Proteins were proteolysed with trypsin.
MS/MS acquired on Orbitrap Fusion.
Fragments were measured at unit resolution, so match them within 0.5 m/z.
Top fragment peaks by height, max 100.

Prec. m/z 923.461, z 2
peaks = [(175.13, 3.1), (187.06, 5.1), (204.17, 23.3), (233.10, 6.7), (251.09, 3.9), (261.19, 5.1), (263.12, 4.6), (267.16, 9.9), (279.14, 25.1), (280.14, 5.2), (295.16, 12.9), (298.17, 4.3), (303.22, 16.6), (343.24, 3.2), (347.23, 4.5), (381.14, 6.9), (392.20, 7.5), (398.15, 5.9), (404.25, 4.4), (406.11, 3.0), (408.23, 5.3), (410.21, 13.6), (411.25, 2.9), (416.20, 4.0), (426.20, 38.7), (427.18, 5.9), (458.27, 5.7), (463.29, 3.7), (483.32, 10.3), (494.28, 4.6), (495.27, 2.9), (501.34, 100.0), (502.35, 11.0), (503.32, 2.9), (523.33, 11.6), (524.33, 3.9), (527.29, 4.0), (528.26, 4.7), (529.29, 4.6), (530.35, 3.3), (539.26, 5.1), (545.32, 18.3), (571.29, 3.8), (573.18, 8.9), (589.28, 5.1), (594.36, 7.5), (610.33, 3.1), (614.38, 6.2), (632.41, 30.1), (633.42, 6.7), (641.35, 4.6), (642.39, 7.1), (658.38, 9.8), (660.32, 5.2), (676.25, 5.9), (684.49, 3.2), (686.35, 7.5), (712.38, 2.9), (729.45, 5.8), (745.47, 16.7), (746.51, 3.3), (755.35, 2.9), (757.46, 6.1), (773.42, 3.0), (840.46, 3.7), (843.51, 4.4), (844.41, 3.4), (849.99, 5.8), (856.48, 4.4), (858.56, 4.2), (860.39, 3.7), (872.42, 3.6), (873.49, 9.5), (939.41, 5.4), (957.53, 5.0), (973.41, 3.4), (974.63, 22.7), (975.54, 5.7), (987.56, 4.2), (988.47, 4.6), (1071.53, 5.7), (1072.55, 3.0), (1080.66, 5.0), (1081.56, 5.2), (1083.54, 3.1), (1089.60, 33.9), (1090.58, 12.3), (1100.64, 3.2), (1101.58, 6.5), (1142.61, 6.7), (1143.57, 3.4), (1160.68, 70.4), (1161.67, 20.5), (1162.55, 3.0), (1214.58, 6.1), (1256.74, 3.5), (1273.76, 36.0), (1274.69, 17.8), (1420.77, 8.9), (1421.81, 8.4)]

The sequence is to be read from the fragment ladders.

Precursor (2+) at m/z 923.461: neutral mass 1844.907 Da.

The y-ion series, read from the C-terminus, with a start of 19.018 (water plus a proton):
y2 204.17: +185.15 = a gap, perhaps A + N, or G + K/Q
y3 303.22: +99.05 = V
y4 404.25: +101.03 = T
y5 501.34: +97.09 = P
y6 632.41: +131.07 = M
y7 745.47: +113.06 = L/I
y8 873.49: +128.02 = K/Q
y9 974.63: +101.14 = T
y10 1089.60: +114.97 = D
y11 1160.68: +71.08 = A
y12 1273.76: +113.08 = L/I
y13 1420.77: +147.01 = F
Difference between MH+ and the last y ion: 425.14 = residues left unassigned

Beginning at a proton (1.007), read the b ions from the N-terminus:
b2 279.14: +278.13 = a gap, perhaps D + Y, or F + M, or M + M(+15.99)
b3 426.20: +147.06 = F
b4 573.18: +146.98 = F
b5 686.35: +113.17 = L/I
b6 757.46: +71.11 = A
b7 872.42: +114.96 = D
b8 973.41: +100.99 = T
b9 1101.58: +128.17 = K/Q
b10 1214.58: +113.00 = L/I

These singly charged ions give only part of the sequence: <gap 278.13>FFLADT(K/Q)LMPTV<gap 185.15>. Leu and Ile weigh the same, so both are written L.

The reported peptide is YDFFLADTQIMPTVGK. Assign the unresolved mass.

278.13: YD, 278.090 by calculation
185.15: GK, 185.116 by calculation
Its calculated mass is 1844.902 Da, and the precursor gives 1844.907.

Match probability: 99%
Fragment annotation: [(204.17, "y2"), (303.22, "y3"), (404.25, "y4"), (501.34, "y5"), (632.41, "y6"), (745.47, "y7"), (873.49, "y8"), (974.63, "y9"), (1089.60, "y10"), (1160.68, "y11"), (1273.76, "y12"), (1420.77, "y13"), (279.14, "b2"), (426.20, "b3"), (573.18, "b4"), (686.35, "b5"), (757.46, "b6"), (872.42, "b7"), (973.41, "b8"), (1101.58, "b9"), (1214.58, "b10"), (483.32, "y5-H2O"), (614.38, "y6-H2O"), (856.48, "y8-NH3"), (957.53, "y9-NH3"), (1071.53, "y10-H2O"), (1142.61, "y11-H2O"), (1256.74, "y12-NH3"), (261.19, "b2-H2O"), (408.23, "b3-H2O"), (1083.54, "b9-H2O"), (251.09, "a2"), (398.15, "a3"), (658.38, "a5"), (729.45, "a6"), (545.32, "a4 or y10²⁺"), (427.18, "b3+i"), (502.35, "y5+i"), (633.42, "y6+i"), (746.51, "y7+i"), (975.54, "y9+i"), (1090.58, "y10+i"), (1161.67, "y11+i"), (1274.69, "y12+i"), (1421.81, "y13+i")]